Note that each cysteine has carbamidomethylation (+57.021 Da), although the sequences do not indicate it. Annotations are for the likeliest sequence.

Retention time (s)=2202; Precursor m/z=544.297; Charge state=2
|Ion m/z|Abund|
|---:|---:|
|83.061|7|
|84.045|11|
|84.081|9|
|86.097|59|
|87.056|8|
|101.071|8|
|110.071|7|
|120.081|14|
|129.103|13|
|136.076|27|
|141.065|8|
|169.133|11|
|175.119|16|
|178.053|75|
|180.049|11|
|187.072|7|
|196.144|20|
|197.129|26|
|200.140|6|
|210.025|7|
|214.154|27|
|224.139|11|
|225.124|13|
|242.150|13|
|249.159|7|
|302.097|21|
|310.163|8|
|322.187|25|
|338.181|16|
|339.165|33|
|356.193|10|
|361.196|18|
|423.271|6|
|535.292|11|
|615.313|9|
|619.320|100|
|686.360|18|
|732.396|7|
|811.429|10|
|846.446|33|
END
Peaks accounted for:
175.12 → y(1)
322.19 → y(2)
619.32 → y(5)
310.16 → y(5) 2+
846.45 → y(7)
242.15 → b(2)
356.19 → b(3)
224.14 → b(2)-H2O
225.12 → b(2)-NH3
338.18 → b(3)-H2O
339.17 → b(3)-NH3
101.07 → a(1)
214.15 → a(2)
535.29 → p-H2O 2+
84.05 → E-H2O immonium
86.10 → L/I immonium
87.06 → N immonium
120.08 → F immonium
Suggested sequence: QLNIPAEFR (0.99)
Modifications: none
Bonds covered: 5 of 8

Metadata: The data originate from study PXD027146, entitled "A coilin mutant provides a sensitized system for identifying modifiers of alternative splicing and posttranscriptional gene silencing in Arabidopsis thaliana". Taxon: Arabidopsis thaliana. Conditions of this sample: strain: Col-0; material: seedlings; time: 2 weeks old. Protein digestion was performed with trypsin. MS/MS on Q Exactive, fragmentation by HCD.